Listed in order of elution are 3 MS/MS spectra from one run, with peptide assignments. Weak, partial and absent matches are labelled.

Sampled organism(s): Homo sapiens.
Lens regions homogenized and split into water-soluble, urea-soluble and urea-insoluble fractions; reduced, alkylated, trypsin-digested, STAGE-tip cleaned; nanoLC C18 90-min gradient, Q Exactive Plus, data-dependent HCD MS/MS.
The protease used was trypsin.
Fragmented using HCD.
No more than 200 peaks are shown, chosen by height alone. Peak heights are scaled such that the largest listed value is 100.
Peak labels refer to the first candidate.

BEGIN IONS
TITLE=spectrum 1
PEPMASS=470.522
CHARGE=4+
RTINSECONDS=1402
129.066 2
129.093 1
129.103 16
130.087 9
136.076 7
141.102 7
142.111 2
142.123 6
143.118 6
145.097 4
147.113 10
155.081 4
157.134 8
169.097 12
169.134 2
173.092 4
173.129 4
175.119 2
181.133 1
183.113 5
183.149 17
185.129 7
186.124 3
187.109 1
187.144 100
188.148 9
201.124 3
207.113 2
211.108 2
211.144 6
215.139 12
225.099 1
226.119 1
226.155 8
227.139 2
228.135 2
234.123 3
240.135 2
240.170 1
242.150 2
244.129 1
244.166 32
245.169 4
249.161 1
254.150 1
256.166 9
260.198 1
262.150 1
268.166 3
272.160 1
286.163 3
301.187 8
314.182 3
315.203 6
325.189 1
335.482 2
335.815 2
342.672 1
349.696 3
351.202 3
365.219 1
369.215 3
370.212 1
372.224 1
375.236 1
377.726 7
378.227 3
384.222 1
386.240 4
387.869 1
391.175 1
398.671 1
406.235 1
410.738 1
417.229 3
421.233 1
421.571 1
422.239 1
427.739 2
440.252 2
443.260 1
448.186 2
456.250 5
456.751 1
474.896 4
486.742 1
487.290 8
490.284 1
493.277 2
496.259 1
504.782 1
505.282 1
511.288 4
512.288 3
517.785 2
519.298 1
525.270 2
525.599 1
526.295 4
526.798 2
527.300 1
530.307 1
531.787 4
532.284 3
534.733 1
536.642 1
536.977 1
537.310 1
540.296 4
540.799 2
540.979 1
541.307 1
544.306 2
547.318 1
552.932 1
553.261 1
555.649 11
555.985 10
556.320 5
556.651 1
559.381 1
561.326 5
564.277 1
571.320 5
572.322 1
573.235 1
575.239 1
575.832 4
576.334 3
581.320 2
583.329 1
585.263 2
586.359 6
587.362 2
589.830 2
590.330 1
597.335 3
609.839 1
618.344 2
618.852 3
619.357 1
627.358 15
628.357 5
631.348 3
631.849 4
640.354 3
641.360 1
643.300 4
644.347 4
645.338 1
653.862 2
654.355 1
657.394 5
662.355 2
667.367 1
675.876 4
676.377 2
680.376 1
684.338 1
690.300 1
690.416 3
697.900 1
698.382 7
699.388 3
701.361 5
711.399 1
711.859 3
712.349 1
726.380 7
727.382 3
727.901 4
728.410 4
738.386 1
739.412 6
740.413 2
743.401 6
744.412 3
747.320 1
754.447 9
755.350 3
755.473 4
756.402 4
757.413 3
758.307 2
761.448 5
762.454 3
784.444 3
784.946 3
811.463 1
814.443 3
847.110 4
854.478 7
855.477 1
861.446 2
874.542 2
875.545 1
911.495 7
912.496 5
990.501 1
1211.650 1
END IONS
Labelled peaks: y1 147.113, y2 244.166, y3 315.203, y4 386.240, y5 487.290, y6 586.359, y7 657.394, y8 754.447, y8++ 377.726, y13++ 727.901, y14++ 784.444, y15+++ 555.649, b2 215.139, b7 811.463, b7++ 406.235, y1-H2O 129.103, y1-NH3 130.087, y2-H2O 226.155, y2-NH3 227.139, y4-NH3 369.215, y10-NH3++ 526.295, a2 187.144, internal TAA-H2O 226.119, internal AAP 240.135, internal TAA 244.129, internal AVT-H2O 254.150, internal PAV 268.166, internal AVT 272.160, internal PAVTA 440.252, internal PAVTAA 511.288, internal PITRE 597.335, internal PITREE 726.380, a2 M+1 188.148, y2 M+1 245.169, y8++ M+1 378.227, y10-NH3++ M+1 526.798, y10-NH3++ M+2 527.300, y15+++ M+1 555.985, y15+++ M+2 556.320, y15+++ M+3 556.651, y6 M+1 587.362, internal PITREE M+1 727.382, y14++ M+1 784.946
Top candidate: TIPITREEK[Carbamidomethyl]PAVTAAPK
Confidence in the match: 25%
Also possible: TIPITREE[Carbamidomethyl]KPAVTAAPK, 20%; TIPITRE[Carbamidomethyl]EKPAVTAAPK, 20%
The site of the modification is ambiguous.
Measured neutral mass: 1878.059 Da

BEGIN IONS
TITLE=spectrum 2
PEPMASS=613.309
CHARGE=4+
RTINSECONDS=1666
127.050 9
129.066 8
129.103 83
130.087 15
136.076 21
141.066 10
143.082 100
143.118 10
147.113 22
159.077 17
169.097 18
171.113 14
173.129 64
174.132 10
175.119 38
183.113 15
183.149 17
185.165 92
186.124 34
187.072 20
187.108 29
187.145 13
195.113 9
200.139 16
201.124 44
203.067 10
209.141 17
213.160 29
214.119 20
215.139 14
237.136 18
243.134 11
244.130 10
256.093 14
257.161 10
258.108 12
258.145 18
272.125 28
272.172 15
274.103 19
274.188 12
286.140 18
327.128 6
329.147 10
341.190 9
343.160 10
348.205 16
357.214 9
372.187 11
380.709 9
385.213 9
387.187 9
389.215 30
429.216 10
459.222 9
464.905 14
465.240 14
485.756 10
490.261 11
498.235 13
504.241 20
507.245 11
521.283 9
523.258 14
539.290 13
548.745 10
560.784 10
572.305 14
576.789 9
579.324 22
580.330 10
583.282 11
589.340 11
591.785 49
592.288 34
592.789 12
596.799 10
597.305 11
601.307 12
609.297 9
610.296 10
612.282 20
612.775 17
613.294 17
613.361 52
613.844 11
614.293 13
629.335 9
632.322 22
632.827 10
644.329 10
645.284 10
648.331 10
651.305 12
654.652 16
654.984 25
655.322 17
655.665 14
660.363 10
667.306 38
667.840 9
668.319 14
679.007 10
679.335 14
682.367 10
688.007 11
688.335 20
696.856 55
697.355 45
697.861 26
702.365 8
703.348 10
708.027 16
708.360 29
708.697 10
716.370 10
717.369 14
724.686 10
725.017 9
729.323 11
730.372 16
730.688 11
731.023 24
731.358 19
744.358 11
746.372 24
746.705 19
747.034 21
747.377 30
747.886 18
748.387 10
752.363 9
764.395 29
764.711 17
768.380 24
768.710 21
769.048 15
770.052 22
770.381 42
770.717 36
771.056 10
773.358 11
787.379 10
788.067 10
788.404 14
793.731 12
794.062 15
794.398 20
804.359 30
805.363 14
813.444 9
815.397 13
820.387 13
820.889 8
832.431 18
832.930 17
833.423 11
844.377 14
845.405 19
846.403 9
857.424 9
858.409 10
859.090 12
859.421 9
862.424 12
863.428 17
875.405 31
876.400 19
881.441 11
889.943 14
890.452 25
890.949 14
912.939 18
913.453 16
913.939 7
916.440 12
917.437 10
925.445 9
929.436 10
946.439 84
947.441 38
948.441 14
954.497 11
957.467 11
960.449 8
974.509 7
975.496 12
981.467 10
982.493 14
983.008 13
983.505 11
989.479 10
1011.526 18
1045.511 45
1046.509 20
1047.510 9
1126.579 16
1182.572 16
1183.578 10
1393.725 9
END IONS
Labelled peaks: y1 147.113, y3 389.215, y3++ 195.113, y4 504.241, y5 667.306, y6 804.359, y7 875.405, y8 946.439, y9 1045.511, y9++ 523.258, y10 1182.572, y10++ 591.785, y11++ 648.331, y12++ 696.856, y12+++ 464.905, y15++ 832.431, y16++ 889.943, y18++ 982.493, y20+++ 708.027, y21+++ 746.372, y22+++ 770.052, y23+++ 793.731, b2 143.082, b3 214.119, b4 329.147, b10 844.377, b11 957.467, b21+++ 688.007, y1-H2O 129.103, y1-NH3 130.087, y2-H2O 257.161, y2-NH3 258.145, y3-NH3 372.187, y10-NH3++ 583.282, y12-NH3++ 688.335, y16-NH3++ 881.441, a3 186.124, internal ADS-H2O 256.093, internal AAD 258.108, internal ADS 274.103, internal N[Deamidated]GL 286.140, internal PLH 348.205, internal N[Deamidated]GLT 387.187, immonium Y 136.076, y12+++ M+1 465.240, y10++ M+1 592.288, y10++ M+2 592.789, y12++ M+1 697.355, y12++ M+2 697.861, y20+++ M+1 708.360, y20+++ M+2 708.697, y21+++ M+1 746.705, y21+++ M+2 747.034, y22+++ M+1 770.381, y22+++ M+2 770.717, y22+++ M+3 771.056, y23+++ M+1 794.062, y23+++ M+2 794.398, y6 M+1 805.363, y15++ M+1 832.930, y16++ M+1 890.452, y16++ M+2 890.949, y8 M+1 947.441, y8 M+2 948.441, y9 M+1 1046.509, y9 M+2 1047.510, y10 M+1 1183.578
Top candidate: AAADSAGKN[Deamidated]GLTPLHVAAHYDNQK
Confidence in the match: 98%
Theoretical neutral mass: 2449.1986 Da; Share of listed intensity explained: 44%; Bonds covered: 20 of 23; Organism: Homo sapiens; Measured neutral mass: 2449.207 Da

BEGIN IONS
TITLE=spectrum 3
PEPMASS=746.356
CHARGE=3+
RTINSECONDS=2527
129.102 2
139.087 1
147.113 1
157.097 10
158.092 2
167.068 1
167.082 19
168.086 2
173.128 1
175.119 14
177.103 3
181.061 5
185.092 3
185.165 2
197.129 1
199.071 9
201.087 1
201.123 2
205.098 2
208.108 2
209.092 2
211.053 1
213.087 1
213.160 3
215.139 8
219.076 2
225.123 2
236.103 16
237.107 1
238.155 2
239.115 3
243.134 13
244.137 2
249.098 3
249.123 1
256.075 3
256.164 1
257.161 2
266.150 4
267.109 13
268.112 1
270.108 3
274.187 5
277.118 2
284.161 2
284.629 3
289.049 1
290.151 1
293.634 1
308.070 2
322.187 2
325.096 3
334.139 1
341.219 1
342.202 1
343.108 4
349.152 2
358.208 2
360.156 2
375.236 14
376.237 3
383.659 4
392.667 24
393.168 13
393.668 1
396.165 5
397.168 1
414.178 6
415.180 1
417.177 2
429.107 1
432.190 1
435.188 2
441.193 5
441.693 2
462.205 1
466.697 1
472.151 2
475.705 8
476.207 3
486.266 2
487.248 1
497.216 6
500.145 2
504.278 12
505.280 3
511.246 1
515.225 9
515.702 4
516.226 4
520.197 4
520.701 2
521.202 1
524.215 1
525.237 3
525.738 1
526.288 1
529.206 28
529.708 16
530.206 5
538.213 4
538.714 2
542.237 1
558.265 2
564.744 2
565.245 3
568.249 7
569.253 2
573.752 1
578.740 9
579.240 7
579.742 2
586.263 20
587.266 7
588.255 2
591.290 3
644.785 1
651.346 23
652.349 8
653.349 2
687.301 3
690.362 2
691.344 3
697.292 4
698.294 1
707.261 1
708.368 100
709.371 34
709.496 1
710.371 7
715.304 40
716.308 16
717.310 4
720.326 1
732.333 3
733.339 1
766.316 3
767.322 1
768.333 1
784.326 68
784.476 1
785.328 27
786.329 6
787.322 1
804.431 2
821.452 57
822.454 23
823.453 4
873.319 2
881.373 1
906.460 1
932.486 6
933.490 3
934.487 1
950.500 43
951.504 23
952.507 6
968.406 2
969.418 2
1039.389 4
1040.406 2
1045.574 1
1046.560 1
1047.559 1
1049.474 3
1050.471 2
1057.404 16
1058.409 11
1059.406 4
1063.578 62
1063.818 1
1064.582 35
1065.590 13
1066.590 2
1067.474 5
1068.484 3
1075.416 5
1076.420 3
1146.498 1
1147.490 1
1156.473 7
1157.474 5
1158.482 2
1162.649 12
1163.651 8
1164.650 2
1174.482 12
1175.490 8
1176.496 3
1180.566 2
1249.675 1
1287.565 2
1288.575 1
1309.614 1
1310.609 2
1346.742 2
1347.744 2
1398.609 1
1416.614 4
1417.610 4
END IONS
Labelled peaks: y1 175.119, y2 274.187, y3 375.236, y4 504.278, y5 651.346, y6 708.368, y7 821.452, y8 950.500, y9 1063.578, y10 1162.649, y11 1249.675, b2 267.109, b3 414.178, b4 515.225, b5 586.263, b5++ 293.634, b6 715.304, b9 1075.416, b9++ 538.213, b10 1174.482, b11 1287.565, b12 1416.614, y1-NH3 158.092, y2-NH3 257.161, y3-NH3 358.208, y4-H2O 486.266, y4-NH3 487.248, y6-H2O 690.362, y6-NH3 691.344, y7-NH3 804.431, y8-H2O 932.486, y9-H2O 1045.574, y9-NH3 1046.560, b2-H2O 249.098, b3-H2O 396.165, b4-H2O 497.216, b5-H2O 568.249, b5-H2O++ 284.629, b6-H2O 697.292, b6-H2O++ 349.152, b9-H2O 1057.404, b9-H2O++ 529.206, b10-H2O 1156.473, b10-H2O++ 578.740, b12-H2O 1398.609, a2 239.115, a5 558.265, internal TV-CO 173.128, internal GF-CO 177.103, internal VL-CO 185.165, internal AE 201.087, internal TV 201.123, internal GF 205.098, internal VL 213.160, internal LE-CO 215.139, internal LE-H2O 225.123, internal LE 243.134, internal FT 249.123, internal EF 277.118, internal GFE 334.139, internal VLE 342.202, internal GFET 435.188, internal LE M+1 244.137, b2 M+1 268.112, y3 M+1 376.237, b3-H2O M+1 397.168, b3 M+1 415.180, y4 M+1 505.280, b4 M+1 516.226, b9-H2O++ M+1 529.708, b9-H2O++ M+2 530.206, b9++ M+1 538.714, b5-H2O M+1 569.253, b10-H2O++ M+1 579.240, b10-H2O++ M+2 579.742, b5 M+1 587.266, y5 M+1 652.349, y5 M+2 653.349, b6-H2O M+1 698.294, y6 M+1 709.371, y6 M+2 710.371, b6 M+1 716.308, b6 M+2 717.310, y7 M+1 822.454, y7 M+2 823.453, y8-H2O M+1 933.490, y8-H2O M+2 934.487, y8 M+1 951.504, y8 M+2 952.507, y9-NH3 M+1 1047.559, b9-H2O M+1 1058.409, b9-H2O M+2 1059.406, y9 M+1 1064.582, y9 M+2 1065.590, y9 M+3 1066.590, b9 M+1 1076.420, b10-H2O M+1 1157.474, b10-H2O M+2 1158.482, y10 M+1 1163.651, y10 M+2 1164.650, b10 M+1 1175.490, b10 M+2 1176.496, b11 M+1 1288.575, b12 M+1 1417.610
Top candidate: HEFTAEC[Carbamidomethyl]P[Oxidation]SVLELGFETVR
Confidence in the match: 75%
Measured neutral mass: 2236.046 Da